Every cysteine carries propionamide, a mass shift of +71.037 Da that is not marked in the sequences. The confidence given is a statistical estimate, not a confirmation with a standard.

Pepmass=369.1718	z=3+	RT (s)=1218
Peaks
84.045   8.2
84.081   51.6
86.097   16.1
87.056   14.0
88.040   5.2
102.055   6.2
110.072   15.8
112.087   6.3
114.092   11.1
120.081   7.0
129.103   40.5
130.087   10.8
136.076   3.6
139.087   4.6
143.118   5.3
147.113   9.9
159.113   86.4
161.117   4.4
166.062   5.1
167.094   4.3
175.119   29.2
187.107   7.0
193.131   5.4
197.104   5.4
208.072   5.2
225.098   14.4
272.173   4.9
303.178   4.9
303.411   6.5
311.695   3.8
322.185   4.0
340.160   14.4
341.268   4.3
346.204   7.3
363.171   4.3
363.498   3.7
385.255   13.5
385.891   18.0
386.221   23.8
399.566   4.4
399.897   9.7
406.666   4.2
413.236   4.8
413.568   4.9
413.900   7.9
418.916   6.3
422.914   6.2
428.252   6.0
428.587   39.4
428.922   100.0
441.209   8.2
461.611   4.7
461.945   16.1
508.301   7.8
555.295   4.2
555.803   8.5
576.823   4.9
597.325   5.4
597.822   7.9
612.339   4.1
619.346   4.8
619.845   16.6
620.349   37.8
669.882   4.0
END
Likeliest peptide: SHSDNDRFK
Probability: 90%
PTMs: none; Mass error: -1.1 ppm; Matched intensity: 26%; Cleavages seen: 4 of 8; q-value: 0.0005
Ions assigned:
* 147.113 = y1
* 441.209 = y7 2+
* 340.160 = y8 3+
* 225.098 = b2
* 406.666 = b7 2+
* 129.103 = y1-H2O
* 130.087 = y1-NH3
* 197.104 = a2
* 363.171 = precursor-H2O 3+
* 363.498 = precursor-NH3 3+
* 84.081 = Imm-K-NH3
* 87.056 = Imm-N
* 88.040 = Imm-D
* 110.072 = Imm-H
* 112.087 = Imm-R-NH3
* 120.081 = Imm-F

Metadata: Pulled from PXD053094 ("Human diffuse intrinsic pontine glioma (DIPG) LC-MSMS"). The sample analysed here came from Homo sapiens. The sample: material: anti-Flag immunoprecipitate from whole-cell lysate; extract: Flag affinity pull-down, SDS-PAGE gel bands. Peptides were produced with trypsin as the protease. The spectra come from Q Exactive HF, and fragmentation was by HCD.